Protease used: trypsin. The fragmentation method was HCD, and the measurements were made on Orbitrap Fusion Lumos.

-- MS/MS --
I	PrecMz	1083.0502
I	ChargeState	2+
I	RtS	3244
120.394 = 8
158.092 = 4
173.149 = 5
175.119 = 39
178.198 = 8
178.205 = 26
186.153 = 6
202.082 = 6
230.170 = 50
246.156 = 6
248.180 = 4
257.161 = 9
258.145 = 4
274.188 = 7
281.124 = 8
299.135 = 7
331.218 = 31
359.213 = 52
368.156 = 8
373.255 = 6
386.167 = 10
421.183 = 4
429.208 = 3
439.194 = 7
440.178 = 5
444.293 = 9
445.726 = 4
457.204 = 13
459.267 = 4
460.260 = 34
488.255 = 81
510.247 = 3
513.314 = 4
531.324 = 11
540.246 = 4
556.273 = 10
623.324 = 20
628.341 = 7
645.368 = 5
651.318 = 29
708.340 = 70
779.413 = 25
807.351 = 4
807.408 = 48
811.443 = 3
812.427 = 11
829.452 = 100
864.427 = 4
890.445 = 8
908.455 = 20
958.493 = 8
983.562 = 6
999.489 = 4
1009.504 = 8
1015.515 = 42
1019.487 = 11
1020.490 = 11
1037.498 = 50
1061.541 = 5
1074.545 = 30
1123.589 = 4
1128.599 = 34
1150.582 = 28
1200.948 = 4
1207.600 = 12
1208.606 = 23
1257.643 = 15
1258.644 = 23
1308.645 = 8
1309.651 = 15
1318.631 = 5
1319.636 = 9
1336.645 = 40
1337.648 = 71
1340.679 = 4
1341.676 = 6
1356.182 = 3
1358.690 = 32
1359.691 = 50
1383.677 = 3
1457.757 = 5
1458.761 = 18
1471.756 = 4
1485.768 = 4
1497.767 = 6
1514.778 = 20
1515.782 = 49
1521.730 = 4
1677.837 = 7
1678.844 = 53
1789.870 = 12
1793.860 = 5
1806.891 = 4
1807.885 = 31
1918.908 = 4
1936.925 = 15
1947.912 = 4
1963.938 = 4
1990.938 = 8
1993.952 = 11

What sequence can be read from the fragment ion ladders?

The neutral mass calculated from the precursor m/z 1083.0502 and charge 2+ is 2164.086 Da.

For the y series, read from the C-terminus and start from water plus a proton (19.018):
y1 175.119: +156.101 = R
y2 274.188: +99.069 = V
y3 373.255: +99.067 = V
y4 444.293: +71.038 = A
y5 531.324: +87.031 = S
y6 645.368: +114.044 = N
y8 829.452: +184.084 = a gap that could be P + S
y9 958.493: +129.041 = E
y10 1015.515: +57.022 = G
y11 1128.599: +113.084 = L/I
y12 1257.643: +129.044 = E
y13 1358.690: +101.047 = T
y14 1457.757: +99.067 = V
y15 1514.778: +57.021 = G
y16 1677.837: +163.059 = Y
y17 1806.891: +129.054 = E
Interval from the last y ion to the full peptide (MH+): 358.20 = E with the terminal +229.16

b-ion ladder, read starting at the N-terminus, from a single proton (1.007):
b1 359.213: +358.206 = E with the terminal +229.16
b2 488.255: +129.042 = E
b3 651.318: +163.063 = Y
b4 708.340: +57.022 = G
b5 807.408: +99.068 = V
b6 908.455: +101.047 = T
b7 1037.498: +129.043 = E
b8 1150.582: +113.084 = L/I
b9 1207.600: +57.018 = G
b10 1336.645: +129.045 = E

Together the steps give (tmt)-EEYGVTELGE<gap 184.084>NSAVVR, with each open stretch written as its mass. I and L are not distinguished.

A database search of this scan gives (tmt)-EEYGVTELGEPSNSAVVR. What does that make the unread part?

184.084 = PS (calculated 184.085)
Total: 2164.085 Da calculated, 2164.086 Da from the precursor.

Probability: 0.99
Ions assigned:
ion	m/z
y1	175.119
y2	274.188
y3	373.255
y4	444.293
y5	531.324
y6	645.368
y8	829.452
y9	958.493
y10	1015.515
y11	1128.599
y12	1257.643
y13	1358.690
y14	1457.757
y15	1514.778
y16	1677.837
y17	1806.891
b1	359.213
b2	488.255
b3	651.318
b4	708.340
b5	807.408
b6	908.455
b7	1037.498
b8	1150.582
b9	1207.600
b10	1336.645
y1-NH3	158.092
y2-NH3	257.161
y5-H2O	513.314
y6-NH3	628.341
y8-H2O	811.443
y8-NH3	812.427
y13-H2O	1340.679
y17-NH3	1789.870
b6-H2O	890.445
b7-H2O	1019.487
b10-H2O	1318.631
a1	331.218
a2	460.260
a3	623.324
a5	779.413
a7	1009.504
a10	1308.645
parent-NH3^2	1074.545
int(SN)	202.082
int(GVT)	258.145
int(PSN-H2O)	281.124
int(PSN)	299.135
int(PSNS)	386.167
int(PSNSA)	457.204
int(PSNSAV)	556.273
cleaved tag	230.170
b7-H2O+i	1020.490
y12+i	1258.644
b10-H2O+i	1319.636
y13-H2O+i	1341.676
y13+i	1359.691